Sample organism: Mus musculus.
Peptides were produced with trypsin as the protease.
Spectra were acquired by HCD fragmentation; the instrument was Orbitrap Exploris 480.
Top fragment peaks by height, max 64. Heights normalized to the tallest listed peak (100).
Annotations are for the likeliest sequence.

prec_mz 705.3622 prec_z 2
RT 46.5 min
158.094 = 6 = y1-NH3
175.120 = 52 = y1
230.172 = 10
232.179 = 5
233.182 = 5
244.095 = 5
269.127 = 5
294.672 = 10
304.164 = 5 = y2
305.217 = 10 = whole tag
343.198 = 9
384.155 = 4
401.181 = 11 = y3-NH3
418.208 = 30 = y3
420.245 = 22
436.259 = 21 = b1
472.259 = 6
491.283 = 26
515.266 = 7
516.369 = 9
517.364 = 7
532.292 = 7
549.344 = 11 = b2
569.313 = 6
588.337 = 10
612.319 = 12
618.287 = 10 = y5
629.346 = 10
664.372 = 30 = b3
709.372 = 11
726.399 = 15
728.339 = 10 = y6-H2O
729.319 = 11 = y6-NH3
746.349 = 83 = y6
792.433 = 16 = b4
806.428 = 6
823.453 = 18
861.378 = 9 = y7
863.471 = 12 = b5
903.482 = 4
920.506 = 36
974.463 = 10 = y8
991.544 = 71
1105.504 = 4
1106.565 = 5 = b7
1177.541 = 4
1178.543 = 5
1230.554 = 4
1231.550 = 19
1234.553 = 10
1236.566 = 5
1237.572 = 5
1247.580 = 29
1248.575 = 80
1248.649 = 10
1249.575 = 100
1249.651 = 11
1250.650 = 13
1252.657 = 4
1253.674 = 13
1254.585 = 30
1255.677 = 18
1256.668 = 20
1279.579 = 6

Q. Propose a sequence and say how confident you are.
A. (+304.21)-MLDQAENER (high)
Probable second peptide in the scan: (+304.21)-DAPPPPPPYR/2 at m/z 705.90, with b2 491.28, y4 532.29, b3 588.34, y5 629.35, y6 726.40, y7 823.45, y8 920.51, y9 991.54